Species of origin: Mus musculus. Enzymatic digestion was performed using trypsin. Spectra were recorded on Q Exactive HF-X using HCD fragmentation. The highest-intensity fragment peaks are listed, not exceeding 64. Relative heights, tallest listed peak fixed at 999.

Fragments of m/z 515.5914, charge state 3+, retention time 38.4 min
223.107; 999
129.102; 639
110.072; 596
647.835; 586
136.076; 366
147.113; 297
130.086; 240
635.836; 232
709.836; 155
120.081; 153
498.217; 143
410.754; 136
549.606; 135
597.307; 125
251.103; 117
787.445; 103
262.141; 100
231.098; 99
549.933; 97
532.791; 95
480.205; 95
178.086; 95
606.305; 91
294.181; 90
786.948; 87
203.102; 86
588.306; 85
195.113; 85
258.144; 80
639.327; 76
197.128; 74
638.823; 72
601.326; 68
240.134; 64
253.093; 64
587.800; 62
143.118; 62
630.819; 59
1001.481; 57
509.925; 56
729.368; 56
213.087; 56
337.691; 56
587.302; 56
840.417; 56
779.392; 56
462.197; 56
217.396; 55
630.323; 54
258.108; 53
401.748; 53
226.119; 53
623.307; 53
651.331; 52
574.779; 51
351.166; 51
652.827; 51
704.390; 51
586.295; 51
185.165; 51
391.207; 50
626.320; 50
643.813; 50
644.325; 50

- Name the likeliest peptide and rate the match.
  * SYTEEDLREKFK (confidence 99%)

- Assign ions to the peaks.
  223.107 a2 | 129.102 y1-H2O | 647.835 y10++ | 136.076 imm(Y) | 147.113 y1 | 130.086 y1-NH3 | 120.081 imm(F) | 410.754 y6++ | 597.307 y9++ | 251.103 b2 | 231.098 TE internal | 532.791 y8++ | 294.181 y2 | 203.102 TE-CO internal | 588.306 y9-H2O++ | 258.144 EK internal | 639.327 y10-NH3++ | 638.823 y10-H2O++ | 240.134 EK-H2O internal | 729.368 y11++ | 213.087 TE-H2O internal | 401.748 y6-H2O++

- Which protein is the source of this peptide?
  RNA-binding protein 45 (Rbm45, Q8BHN5), residues 130 to 141.

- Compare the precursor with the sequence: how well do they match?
  The theoretical value, m/z 515.5912, yields a relative error of +0.3 ppm.